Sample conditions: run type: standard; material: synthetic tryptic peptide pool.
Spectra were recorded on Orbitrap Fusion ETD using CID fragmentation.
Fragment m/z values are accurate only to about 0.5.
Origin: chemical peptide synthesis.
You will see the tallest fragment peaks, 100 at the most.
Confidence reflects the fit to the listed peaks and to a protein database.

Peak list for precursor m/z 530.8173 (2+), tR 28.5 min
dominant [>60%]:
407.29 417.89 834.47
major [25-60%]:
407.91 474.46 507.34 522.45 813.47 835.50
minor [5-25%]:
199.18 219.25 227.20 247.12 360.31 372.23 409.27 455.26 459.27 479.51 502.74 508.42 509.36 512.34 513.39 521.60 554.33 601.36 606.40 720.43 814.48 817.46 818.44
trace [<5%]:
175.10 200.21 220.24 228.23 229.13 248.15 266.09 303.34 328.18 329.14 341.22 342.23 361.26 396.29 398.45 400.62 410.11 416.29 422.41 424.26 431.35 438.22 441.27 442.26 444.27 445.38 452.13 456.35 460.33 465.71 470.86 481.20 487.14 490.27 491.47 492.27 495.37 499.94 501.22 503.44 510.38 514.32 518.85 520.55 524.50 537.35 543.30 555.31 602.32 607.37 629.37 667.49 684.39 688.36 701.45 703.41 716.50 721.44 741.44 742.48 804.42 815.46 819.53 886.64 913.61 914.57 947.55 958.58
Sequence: LINNVFGKR
Conf.: 99%
Alternatives: none in contention
PTMs: none
Error: +1.1 ppm
Intensity explained: 45%
Order not shown by the fragments: G7-K8
Peak identities:
- 175.10: y1
- 199.18: a2
- 227.20: b2
- 341.22: b3
- 360.31: y3
- 361.26: y3 13C
- 417.89: y7++
- 438.22: b4-NH3
- 455.26: b4
- 474.46: y8++
- 507.34: y4
- 508.42: y4 13C
- 537.35: b5-NH3
- 554.33: b5
- 555.31: b5 13C
- 606.40: y5
- 607.37: y5 13C
- 684.39: b6-NH3
- 701.45: b6
- 703.41: y6-NH3
- 720.43: y6
- 721.44: y6 13C
- 741.44: b7-NH3
- 817.46: y7-NH3
- 818.44: y7-NH3 13C
- 834.47: y7
- 835.50: y7 13C
- 886.64: b8